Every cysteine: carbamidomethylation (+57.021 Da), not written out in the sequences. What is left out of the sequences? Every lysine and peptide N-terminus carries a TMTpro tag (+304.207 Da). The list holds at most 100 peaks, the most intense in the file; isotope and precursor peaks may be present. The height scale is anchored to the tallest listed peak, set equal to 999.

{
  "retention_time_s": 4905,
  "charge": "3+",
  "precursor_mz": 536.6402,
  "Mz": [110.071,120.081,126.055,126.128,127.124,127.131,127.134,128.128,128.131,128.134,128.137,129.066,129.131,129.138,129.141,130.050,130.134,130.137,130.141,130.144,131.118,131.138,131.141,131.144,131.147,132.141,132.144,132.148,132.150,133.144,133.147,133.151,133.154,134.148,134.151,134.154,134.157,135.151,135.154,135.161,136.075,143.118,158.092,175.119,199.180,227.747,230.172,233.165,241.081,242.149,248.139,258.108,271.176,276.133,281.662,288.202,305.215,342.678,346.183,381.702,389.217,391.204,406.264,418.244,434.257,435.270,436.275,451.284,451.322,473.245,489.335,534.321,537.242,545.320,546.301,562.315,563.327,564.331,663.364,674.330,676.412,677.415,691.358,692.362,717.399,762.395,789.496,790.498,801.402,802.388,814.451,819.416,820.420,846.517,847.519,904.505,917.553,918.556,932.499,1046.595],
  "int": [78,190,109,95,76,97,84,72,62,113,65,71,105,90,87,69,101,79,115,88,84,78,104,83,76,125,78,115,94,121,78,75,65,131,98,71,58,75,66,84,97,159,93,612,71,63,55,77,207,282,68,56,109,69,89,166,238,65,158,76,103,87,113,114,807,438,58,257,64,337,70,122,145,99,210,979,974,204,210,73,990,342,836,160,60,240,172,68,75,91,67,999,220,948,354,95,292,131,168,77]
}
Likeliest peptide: EQEAGLLQFLR (0.99)
PTMs: only the fixed ones
Elemental formula: C66[13C]7H119N17[15N]2O21
Theoretical neutral mass: 1606.9003 Da
Mass error: -1.0 ppm
Share of listed intensity explained: 86%
Bonds covered: 10 of 10
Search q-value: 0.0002
Protein: Hsp70-binding protein 1 (HSPBP1, Q9NZL4)
Observed mass: 1606.899 Da
Order taken from the database: none
Assigned peaks: 120.081 -> imm(F), 126.128 -> reporter, 127.124 -> reporter, 127.131 -> reporter, 127.134 -> reporter, 128.128 -> reporter, 128.131 -> reporter, 128.134 -> reporter, 128.137 -> reporter, 129.066 -> internal AG, 129.131 -> reporter, 129.138 -> reporter, 129.141 -> reporter, 130.134 -> reporter, 130.137 -> reporter, 130.141 -> reporter, 130.144 -> reporter, 131.138 -> reporter, 131.141 -> reporter, 131.144 -> reporter, 131.147 -> reporter, 132.141 -> reporter, 132.144 -> reporter, 132.148 -> reporter, 132.150 -> reporter, 133.144 -> reporter, 133.147 -> reporter, 133.151 -> reporter, 133.154 -> reporter, 134.148 -> reporter, 134.151 -> reporter, 134.154 -> reporter, 134.157 -> reporter, 135.151 -> reporter, 135.154 -> reporter, 135.161 -> reporter, 158.092 -> y1-NH3, 175.119 -> y1, 242.149 -> internal LQ, 248.139 -> internal QF-CO, 258.108 -> internal QE, 271.176 -> y2-NH3, 276.133 -> internal QF, 288.202 -> y2, 305.215 -> tag ion, 389.217 -> internal LQF, 406.264 -> a1, 418.244 -> y3-NH3, 434.257 -> b1, 435.270 -> y3, 436.275 -> y3 13C, 534.321 -> a2, 545.320 -> y4-H2O, 546.301 -> y4-NH3, 562.315 -> b2, 563.327 -> y4, 564.331 -> y4 13C, 663.364 -> a3, 674.330 -> b3-NH3, 676.412 -> y5, 677.415 -> y5 13C, 691.358 -> b3, 692.362 -> b3 13C, 762.395 -> b4, 789.496 -> y6, 790.498 -> y6 13C, 801.402 -> b5-H2O, 802.388 -> b5-NH3, 819.416 -> b5, 820.420 -> b5 13C, 846.517 -> y7, 847.519 -> y7 13C, 904.505 -> a6, 917.553 -> y8, 918.556 -> y8 13C, 932.499 -> b6, 1046.595 -> y9

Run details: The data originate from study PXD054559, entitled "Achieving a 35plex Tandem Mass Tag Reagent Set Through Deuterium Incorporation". Organism: Homo sapiens. Peptides were produced with trypsin as the protease. Fragmentation was done with HCD.